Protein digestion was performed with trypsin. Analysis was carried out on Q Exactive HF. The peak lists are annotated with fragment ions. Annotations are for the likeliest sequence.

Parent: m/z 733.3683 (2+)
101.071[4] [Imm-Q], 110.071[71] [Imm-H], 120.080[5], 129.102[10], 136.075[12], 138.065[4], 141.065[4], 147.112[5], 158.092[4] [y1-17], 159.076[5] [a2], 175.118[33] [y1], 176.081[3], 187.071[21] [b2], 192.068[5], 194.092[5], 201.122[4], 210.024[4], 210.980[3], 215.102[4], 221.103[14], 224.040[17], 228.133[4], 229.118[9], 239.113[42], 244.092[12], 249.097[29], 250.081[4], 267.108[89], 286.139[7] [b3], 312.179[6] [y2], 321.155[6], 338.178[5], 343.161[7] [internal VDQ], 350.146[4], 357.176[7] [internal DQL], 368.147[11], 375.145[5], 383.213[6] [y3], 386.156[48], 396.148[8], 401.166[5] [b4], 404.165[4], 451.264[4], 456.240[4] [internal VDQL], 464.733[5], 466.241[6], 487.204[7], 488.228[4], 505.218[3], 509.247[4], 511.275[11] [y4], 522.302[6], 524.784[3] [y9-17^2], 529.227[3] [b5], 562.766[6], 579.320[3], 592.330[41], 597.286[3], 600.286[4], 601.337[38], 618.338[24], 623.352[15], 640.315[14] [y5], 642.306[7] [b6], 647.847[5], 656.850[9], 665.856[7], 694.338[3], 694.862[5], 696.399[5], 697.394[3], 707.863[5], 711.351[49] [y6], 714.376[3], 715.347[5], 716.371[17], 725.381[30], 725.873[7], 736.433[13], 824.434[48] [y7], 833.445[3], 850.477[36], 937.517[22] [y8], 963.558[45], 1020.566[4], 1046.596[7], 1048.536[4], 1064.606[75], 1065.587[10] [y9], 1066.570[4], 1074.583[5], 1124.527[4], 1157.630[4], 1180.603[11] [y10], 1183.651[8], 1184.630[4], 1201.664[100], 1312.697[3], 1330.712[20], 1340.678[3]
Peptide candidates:
* GEVDQLIAEQAHR: 60%
* GEVDQLLAEQAHR: 30%
The sequence fits with Ile and with Leu.
Observed mass: 1464.722 Da